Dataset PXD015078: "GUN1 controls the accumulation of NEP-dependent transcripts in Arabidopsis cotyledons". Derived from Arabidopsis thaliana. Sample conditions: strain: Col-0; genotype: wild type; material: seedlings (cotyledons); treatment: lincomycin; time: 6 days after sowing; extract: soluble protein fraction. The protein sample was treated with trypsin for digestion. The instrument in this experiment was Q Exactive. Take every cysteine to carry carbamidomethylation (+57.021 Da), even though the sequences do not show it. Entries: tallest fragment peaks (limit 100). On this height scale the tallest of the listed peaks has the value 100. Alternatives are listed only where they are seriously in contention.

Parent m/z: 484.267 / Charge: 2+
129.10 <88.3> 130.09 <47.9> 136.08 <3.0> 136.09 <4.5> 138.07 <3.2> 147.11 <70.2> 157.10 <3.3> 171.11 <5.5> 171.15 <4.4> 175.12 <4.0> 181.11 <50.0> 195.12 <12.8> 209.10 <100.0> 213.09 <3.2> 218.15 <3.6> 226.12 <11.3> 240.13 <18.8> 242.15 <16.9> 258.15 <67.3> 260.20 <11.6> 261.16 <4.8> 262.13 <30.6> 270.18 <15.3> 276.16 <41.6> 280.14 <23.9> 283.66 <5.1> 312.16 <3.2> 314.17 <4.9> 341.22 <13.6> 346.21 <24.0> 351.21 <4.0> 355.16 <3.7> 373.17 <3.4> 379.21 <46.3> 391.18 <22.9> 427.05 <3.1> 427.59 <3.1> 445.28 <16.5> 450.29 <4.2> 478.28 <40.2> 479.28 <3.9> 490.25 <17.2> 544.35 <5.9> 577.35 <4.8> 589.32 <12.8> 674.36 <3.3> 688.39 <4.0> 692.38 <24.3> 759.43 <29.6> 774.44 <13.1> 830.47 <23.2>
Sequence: HAAVVVDEK
Match probability: 99%
PTMs: none
Theoretical neutral mass: 966.5134 Da
Matched intensity: 83%
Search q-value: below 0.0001
Precursor neutral mass: 966.519 Da
Order not fixed by the main ion series: none
Peak annotations:
- 129.10: y1-H2O+
- 130.09: y1-NH3+
- 147.11: y1+
- 171.11: AV internal
- 181.11: a2+
- 209.10: b2+
- 242.15: AAV internal
- 258.15: y2-H2O+
- 262.13: b3-H2O+
- 270.18: AVV internal
- 276.16: y2+
- 280.14: b3+
- 314.17: VVD internal
- 341.22: AAVV internal
- 351.21: a4+
- 373.17: y3-H2O+
- 379.21: b4+
- 391.18: y3+
- 450.29: a5+
- 478.28: b5+
- 490.25: y4+
- 577.35: b6+
- 589.32: y5+
- 674.36: b7-H2O+
- 688.39: y6+
- 692.38: b7+
- 759.43: y7+
- 830.47: y8+